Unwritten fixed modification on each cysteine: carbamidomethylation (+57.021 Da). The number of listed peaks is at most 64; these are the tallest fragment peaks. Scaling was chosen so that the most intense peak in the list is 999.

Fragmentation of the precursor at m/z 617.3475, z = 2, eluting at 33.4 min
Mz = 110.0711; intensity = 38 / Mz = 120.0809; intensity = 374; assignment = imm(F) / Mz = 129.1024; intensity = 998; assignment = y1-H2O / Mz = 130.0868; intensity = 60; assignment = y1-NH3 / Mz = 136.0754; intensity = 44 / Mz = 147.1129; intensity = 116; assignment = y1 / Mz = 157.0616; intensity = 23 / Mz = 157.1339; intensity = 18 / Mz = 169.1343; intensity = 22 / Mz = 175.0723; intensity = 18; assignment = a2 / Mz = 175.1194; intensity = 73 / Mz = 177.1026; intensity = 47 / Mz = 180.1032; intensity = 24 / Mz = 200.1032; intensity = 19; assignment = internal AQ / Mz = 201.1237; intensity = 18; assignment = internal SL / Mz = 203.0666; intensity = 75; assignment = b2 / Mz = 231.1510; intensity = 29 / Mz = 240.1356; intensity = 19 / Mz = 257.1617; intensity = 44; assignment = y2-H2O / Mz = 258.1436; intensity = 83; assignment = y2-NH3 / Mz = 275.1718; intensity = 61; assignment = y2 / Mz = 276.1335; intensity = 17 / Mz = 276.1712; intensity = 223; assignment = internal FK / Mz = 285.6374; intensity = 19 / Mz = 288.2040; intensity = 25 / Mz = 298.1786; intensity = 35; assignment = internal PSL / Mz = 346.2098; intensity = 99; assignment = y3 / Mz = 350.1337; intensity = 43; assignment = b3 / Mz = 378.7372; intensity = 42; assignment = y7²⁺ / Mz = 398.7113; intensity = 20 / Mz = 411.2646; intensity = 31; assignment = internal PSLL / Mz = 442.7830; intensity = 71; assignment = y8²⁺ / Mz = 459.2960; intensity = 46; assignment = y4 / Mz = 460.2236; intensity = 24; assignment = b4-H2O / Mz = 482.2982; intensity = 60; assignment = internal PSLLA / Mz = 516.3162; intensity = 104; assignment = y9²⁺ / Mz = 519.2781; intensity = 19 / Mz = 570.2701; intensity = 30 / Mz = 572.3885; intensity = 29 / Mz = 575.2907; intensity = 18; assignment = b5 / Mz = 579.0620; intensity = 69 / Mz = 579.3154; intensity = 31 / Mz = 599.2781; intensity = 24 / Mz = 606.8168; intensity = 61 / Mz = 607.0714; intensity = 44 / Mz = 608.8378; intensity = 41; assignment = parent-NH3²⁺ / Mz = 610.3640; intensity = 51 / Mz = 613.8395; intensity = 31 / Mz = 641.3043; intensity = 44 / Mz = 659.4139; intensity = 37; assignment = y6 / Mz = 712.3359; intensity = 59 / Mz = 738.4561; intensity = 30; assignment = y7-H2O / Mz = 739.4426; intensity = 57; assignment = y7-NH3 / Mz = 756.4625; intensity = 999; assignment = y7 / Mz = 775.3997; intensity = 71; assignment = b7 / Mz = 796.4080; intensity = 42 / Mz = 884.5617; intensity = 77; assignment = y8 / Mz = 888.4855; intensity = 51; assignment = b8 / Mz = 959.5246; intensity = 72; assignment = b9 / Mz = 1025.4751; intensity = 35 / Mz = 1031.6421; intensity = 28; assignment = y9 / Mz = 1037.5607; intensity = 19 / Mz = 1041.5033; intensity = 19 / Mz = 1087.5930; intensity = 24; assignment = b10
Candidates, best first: {"SN[+0.9840]FKPSLLAQK": 0.98}
Modifications: deamidation on N2; Calculated mass: 1232.6765 Da; Precursor mass error: +3.2 ppm; Cleavages seen: 8 of 10; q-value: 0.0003; From protein: AP-2 complex subunit mu (Ap2m1, P84091); Organism: Mus musculus; Residues whose order the peaks leave open: S1-N2, S6-L7

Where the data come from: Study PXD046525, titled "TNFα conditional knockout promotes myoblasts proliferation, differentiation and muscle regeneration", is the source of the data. This one is from Mus musculus. The sample: material: primary myoblasts; genotype: floxed control (Tnf flox); time: 2 days differentiation; extract: nuclear protein fraction. The protease used was trypsin. Instrument and fragmentation method: Orbitrap Exploris 480, HCD.